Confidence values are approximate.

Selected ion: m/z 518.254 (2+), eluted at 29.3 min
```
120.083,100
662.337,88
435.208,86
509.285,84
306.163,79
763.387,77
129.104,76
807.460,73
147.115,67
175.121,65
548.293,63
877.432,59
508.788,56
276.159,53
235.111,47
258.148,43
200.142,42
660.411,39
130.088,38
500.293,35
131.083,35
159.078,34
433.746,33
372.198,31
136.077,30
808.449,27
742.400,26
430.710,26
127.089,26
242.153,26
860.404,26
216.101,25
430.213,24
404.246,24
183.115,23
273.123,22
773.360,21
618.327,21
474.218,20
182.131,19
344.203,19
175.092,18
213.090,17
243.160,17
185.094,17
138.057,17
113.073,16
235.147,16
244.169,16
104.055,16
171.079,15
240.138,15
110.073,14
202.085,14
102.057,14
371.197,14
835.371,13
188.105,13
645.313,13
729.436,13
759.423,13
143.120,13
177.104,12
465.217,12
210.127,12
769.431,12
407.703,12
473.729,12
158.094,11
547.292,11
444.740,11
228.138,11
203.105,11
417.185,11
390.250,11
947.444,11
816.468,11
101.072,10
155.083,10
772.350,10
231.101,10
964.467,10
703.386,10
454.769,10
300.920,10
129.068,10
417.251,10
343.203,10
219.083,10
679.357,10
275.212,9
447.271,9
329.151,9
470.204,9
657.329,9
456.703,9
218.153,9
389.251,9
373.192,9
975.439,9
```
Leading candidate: ASNTNIEMR
Match confidence: high
Next best: none found
PTMs: none
Monoisotopic mass: 1034.4815 Da
Bonds covered: 8 of 8
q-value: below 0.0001
Neutral mass: 1034.493 Da
Order not fixed by the main ion series: none
Ions assigned:
m/z 102.057: imm E
m/z 104.055: imm M
m/z 131.083: a2
m/z 158.094: y1-NH3
m/z 159.078: b2
m/z 175.121: y1
m/z 273.123: b3
m/z 306.163: y2
m/z 373.192: y6-H2O^2
m/z 430.213: y7-H2O^2
m/z 430.710: y7-NH3^2
m/z 435.208: y3
m/z 470.204: b5-H2O
m/z 473.729: y8-H2O^2
m/z 474.218: y8-NH3^2
m/z 548.293: y4
m/z 645.313: y5-NH3
m/z 662.337: y5
m/z 763.387: y6
m/z 860.404: y7-NH3
m/z 877.432: y7
m/z 947.444: y8-NH3
m/z 964.467: y8

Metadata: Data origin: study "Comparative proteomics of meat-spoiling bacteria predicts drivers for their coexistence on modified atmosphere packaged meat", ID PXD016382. Conditions of this sample: material: bacterial cells; medium: meat simulation medium; time: exponential growth phase. Digestion enzyme: trypsin. Mass spectrometer: Q Exactive HF-X. Fragmentation method: HCD.